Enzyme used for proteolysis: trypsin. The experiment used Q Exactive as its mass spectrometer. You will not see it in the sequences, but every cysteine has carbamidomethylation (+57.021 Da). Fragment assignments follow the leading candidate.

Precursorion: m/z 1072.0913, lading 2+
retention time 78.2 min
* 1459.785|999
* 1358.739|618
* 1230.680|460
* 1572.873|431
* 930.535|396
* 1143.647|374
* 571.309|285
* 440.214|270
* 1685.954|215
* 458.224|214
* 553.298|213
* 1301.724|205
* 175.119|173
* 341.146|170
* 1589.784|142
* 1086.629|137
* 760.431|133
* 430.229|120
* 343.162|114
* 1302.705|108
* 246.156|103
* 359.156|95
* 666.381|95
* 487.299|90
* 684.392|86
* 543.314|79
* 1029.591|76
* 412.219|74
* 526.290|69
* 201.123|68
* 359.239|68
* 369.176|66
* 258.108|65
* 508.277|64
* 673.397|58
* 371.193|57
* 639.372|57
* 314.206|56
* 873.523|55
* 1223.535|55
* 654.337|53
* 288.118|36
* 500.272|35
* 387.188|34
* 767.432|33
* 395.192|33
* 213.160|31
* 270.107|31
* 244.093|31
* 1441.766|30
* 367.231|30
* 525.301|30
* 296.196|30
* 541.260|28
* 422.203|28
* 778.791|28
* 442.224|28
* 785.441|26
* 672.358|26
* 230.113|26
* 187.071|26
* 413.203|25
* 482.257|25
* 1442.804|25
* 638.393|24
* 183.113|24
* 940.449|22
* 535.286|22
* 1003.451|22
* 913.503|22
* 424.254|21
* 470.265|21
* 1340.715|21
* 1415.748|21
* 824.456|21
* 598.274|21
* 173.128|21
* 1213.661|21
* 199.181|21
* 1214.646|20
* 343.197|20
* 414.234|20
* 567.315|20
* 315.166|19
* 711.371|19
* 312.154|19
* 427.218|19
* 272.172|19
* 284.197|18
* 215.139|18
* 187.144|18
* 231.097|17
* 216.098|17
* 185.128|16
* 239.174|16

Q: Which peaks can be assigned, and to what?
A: int TV-CO at 173.128, y1 at 175.119, int TV-H2O at 183.113, int LA at 185.128, int GE at 187.071, int IT-CO at 187.144, int TV at 201.123, int VL at 213.160, int IT at 215.139, int GAS at 216.098, a3 at 230.113, int ET at 231.097, y2 at 246.156, b3 at 258.108, int GET-H2O at 270.107, int GET at 288.118, int TVL-H2O at 296.196, int TVL at 314.206, int SVQ at 315.166, b4-H2O at 341.146, int ITGA at 343.197, b4 at 359.156, y3 at 359.239, int GETV at 387.188, a5 at 430.229, b5-H2O at 440.214, b5 at 458.224, y4 at 487.299, a6 at 543.314, b6-H2O at 553.298, b6 at 571.309, b7-H2O at 666.381, y6 at 673.397, b7 at 684.392, y7 at 760.431, b8-H2O at 767.432, b8 at 785.441, b9-H2O at 824.456, y8 at 873.523, b10 at 913.503, y9 at 930.535, y11 at 1086.629, y12 at 1143.647, y13 at 1230.680, y14 at 1301.724, y15 at 1358.739, y16-H2O at 1441.766, y16 at 1459.785, y17 at 1572.873, y18 at 1685.954

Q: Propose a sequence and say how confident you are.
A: AGETVLITGASGGVGLSSVQLAR
ID confidence: 99%

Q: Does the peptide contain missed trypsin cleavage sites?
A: No missed cleavages.

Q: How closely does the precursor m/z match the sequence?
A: Computed m/z 1072.0895, giving +1.7 ppm error.

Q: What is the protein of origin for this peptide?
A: Oxidoreductase, zinc-binding dehydrogenase family (MXAN_4266, Q1D4I2), residues 166 to 188.